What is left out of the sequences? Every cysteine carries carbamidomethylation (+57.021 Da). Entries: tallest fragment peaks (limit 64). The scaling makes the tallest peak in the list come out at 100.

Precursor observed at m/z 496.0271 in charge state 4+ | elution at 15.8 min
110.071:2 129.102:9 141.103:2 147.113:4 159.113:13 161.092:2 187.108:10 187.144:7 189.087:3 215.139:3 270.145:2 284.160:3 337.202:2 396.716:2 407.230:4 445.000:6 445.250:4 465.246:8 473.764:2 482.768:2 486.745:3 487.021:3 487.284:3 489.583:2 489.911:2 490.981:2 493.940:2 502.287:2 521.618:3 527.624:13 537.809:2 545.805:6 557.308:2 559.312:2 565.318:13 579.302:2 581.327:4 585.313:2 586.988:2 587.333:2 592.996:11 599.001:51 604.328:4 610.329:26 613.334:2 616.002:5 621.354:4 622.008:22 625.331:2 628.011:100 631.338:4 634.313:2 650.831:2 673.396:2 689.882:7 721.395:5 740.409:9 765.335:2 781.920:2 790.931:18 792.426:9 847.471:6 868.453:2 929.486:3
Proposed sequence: VSTLTTHKAIHAGEKPYK (99%)
Precursor mass error: +0.0 ppm; Precursor neutral mass: 1980.079 Da; Stretches of unproven order: A9-I10, G13-K15, P16-Y17
Peak labels:
110.071 2 imm. H
129.102 9 y(1)-H2O+
141.103 2 ?
147.113 4 y(1)+
159.113 13 a(2)+
161.092 2 internal ST-CO
187.108 10 b(2)+
187.144 7 internal TL-CO
189.087 3 internal ST
215.139 3 internal TL
270.145 2 b(3)-H2O+
284.160 3 ?
337.202 2 ?
396.716 2 y(7)++
407.230 4 y(3)+
445.000 6 ?
445.250 4 ?
465.246 8 y(8)++
473.764 2 ?
482.768 2 ?
486.745 3 ?
487.021 3 ?
487.284 3 ?
489.583 2 ?
489.911 2 ?
490.981 2 ?
493.940 2 y(13)+++
502.287 2 b(5)+
521.618 3 ?
527.624 13 y(14)+++
537.809 2 ?
545.805 6 ?
557.308 2 y(10)++
559.312 2 ?
565.318 13 y(15)+++
579.302 2 ?
581.327 4 ?
585.313 2 ?
586.988 2 ?
587.333 2 ?
592.996 11 ?
599.001 51 y(16)+++
604.328 4 ?
610.329 26 ?
613.334 2 ?
616.002 5 ?
621.354 4 y(11)++
622.008 22 ?
625.331 2 ?
628.011 100 y(17)+++
631.338 4 ?
634.313 2 ?
650.831 2 ?
673.396 2 ?
689.882 7 y(12)++
721.395 5 y(6)+
740.409 9 y(13)++
765.335 2 ?
781.920 2 y(14)-H2O++
790.931 18 y(14)++
792.426 9 y(7)+
847.471 6 y(15)++
868.453 2 ?
929.486 3 y(8)+

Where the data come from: Conditions of this sample: run type: standard. Acquired with HCD fragmentation. Origin: chemical peptide synthesis.